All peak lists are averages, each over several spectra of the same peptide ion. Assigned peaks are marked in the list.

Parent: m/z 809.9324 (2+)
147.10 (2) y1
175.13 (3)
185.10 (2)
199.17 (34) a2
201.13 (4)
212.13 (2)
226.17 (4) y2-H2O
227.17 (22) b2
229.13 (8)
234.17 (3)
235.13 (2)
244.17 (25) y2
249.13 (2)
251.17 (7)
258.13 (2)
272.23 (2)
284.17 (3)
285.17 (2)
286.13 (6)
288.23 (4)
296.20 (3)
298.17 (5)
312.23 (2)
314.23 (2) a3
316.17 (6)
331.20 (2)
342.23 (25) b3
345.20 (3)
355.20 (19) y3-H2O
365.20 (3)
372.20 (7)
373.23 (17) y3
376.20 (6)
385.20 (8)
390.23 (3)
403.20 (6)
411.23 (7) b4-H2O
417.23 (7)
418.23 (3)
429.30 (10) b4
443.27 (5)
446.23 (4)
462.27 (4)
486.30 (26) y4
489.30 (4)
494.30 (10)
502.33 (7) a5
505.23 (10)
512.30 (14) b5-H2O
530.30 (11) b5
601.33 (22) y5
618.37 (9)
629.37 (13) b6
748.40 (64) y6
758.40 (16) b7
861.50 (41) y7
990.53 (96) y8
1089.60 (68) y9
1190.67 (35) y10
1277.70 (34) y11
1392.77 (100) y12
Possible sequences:
- LLDSTVEIFDIEPK - very strong
Modifications: none
Elemental formula: C74H119N15O25
Theoretical neutral mass: 1617.8502 Da
Matched intensity: 82%
Residues the ladder does not order: none

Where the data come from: The analysed material came from Rattus norvegicus. These are CID spectra. MS2 resolution: low (0.5 m/z tolerance).